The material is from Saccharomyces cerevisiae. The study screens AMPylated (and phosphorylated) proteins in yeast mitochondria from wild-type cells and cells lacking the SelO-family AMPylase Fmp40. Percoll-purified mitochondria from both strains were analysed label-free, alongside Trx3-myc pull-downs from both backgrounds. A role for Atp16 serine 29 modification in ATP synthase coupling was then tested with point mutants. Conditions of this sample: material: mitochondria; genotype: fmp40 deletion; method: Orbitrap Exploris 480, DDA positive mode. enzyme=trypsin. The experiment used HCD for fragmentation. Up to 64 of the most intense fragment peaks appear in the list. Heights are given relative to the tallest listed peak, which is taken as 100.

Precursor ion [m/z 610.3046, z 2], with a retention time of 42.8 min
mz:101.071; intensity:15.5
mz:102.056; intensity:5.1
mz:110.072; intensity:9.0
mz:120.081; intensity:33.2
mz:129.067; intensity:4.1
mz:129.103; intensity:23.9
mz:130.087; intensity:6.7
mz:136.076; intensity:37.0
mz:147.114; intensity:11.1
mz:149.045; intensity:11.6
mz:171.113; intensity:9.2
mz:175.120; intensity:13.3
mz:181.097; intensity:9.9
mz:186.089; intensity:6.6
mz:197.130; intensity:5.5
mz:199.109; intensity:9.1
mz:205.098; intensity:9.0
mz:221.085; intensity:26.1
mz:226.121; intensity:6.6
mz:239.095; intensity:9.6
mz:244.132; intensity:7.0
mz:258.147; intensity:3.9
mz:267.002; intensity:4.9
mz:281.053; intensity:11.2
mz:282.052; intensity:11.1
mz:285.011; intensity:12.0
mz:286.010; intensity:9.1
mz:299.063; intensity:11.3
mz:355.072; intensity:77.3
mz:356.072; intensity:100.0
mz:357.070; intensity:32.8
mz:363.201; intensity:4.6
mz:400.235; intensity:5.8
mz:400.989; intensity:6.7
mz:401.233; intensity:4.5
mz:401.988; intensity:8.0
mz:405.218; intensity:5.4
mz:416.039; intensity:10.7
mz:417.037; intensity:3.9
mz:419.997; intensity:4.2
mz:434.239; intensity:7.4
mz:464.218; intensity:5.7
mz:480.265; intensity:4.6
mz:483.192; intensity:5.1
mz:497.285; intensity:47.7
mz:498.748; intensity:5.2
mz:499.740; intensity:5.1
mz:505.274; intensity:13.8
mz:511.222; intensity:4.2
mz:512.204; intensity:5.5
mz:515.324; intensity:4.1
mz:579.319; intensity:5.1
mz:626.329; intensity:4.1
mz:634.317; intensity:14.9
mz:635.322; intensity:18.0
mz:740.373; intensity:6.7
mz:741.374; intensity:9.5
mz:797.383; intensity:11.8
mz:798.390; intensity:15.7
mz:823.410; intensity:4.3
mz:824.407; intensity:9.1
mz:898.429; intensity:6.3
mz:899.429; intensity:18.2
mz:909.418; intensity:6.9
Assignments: y(1) +R 175.12 | y(3) +ST 363.20 | y(4) +A 434.24 | y(5) +A 505.27 | y(6) +E 634.32 | y(7) +Y 797.38 | y(8) +T 898.43 | b(4)-H2O 405.22 | a(2) 197.13 | imm Q 101.07 | imm E 102.06 | imm Y 136.08
Rank 1: [Gln->pyro-Glu]-QLPTYEAASTR
Confidence: near certain, 99%
Could also be: none
Modifications: cyclisation to pyroglutamate on the N-terminus; Formula: C53H82N14O19; Monoisotopic mass: 1218.5881 Da; Intensity explained: 17%; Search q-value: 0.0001; Neutral mass: 1218.595 Da; Residues whose order the peaks leave open: Q1-P3, S9-T10